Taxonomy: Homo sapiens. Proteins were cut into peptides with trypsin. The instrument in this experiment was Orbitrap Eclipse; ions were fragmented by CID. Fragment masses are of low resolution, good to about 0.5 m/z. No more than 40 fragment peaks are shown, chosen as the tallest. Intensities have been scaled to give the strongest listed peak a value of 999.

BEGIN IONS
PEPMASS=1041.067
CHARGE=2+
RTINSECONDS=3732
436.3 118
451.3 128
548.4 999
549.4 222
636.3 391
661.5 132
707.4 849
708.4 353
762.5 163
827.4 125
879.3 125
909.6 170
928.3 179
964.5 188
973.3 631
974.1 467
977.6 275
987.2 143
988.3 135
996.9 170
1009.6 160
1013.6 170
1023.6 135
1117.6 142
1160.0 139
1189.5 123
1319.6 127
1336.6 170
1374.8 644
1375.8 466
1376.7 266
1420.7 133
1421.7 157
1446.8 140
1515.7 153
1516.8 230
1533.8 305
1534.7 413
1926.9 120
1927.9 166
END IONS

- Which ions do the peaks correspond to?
  y1 +K(tmtpro) (451.3) | y2 +P (548.4) | y3 +L (661.5) | y4 +T (762.5) | y6 +AM (964.5) | y10 (1374.8) | b1 +(tmtpro)-M (436.3) | b3 +AE (636.3) | b4 +A (707.4) | b8 (1117.6) | b10 +AM (1319.6) | b11 +T (1420.7) | b12 +L (1533.8) | b12-H2O (1515.7) | b12-NH3 (1516.8) | y2 13C (549.4) | b4 13C (708.4) | y10 13C (1375.8)

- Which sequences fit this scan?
  - (tmtpro)-MAEAPPSEAMTLPK(tmtpro) (almost certain)